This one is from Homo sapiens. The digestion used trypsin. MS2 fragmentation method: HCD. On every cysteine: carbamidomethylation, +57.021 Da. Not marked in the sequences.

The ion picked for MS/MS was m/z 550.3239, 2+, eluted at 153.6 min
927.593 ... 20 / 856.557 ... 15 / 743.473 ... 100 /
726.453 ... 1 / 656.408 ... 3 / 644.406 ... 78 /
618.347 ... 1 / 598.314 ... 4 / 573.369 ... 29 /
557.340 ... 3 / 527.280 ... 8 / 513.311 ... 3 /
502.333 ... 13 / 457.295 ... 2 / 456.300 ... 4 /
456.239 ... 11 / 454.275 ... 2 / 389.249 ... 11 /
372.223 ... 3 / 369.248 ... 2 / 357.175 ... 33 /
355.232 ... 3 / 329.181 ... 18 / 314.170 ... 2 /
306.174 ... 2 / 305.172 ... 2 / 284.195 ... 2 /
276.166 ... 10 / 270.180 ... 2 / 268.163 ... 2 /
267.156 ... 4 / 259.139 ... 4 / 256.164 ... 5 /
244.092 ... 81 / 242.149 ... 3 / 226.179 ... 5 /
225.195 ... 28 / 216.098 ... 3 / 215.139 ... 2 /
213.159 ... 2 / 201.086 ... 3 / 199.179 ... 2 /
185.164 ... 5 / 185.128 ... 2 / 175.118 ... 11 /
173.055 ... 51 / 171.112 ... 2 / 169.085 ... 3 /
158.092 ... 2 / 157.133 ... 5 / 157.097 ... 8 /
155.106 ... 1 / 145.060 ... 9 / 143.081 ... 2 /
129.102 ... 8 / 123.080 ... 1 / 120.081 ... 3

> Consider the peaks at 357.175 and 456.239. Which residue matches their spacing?
The distance between the peaks is 99.064, which fits the residue mass of valine (V), 99.068.

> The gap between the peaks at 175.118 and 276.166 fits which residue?
A gap of 101.048 fits threonine (T), residue mass 101.048.

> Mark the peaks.
175.118 y1 +R, 276.166 y2 +T, 389.249 y3 +L, 502.333 y4 +L, 573.369 y5 +A, 644.406 y6 +A, 743.473 y7 +V, 856.557 y8 +I, 927.593 y9 +A, 173.055 b1 +[+43.0058]-E, 244.092 b2 +A, 357.175 b3 +I, 456.239 b4 +V, 527.280 b5 +A, 598.314 b6 +A, 158.092 y1-NH3, 259.139 y2-NH3, 372.223 y3-NH3, 726.453 y7-NH3, 145.060 a1, 216.098 a2, 329.181 a3, 143.081 internal AA, 157.133 internal AI-CO, 171.112 internal VA, 185.128 internal AI, 185.164 internal IV-CO, 213.159 internal IV, 215.139 internal LT, 242.149 internal VAA, 256.164 internal AAL, 284.195 internal AIV, 355.232 internal AIVA, 369.248 internal AALL

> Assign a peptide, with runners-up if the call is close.
[+43.0058]-EAIVAALLTR 99%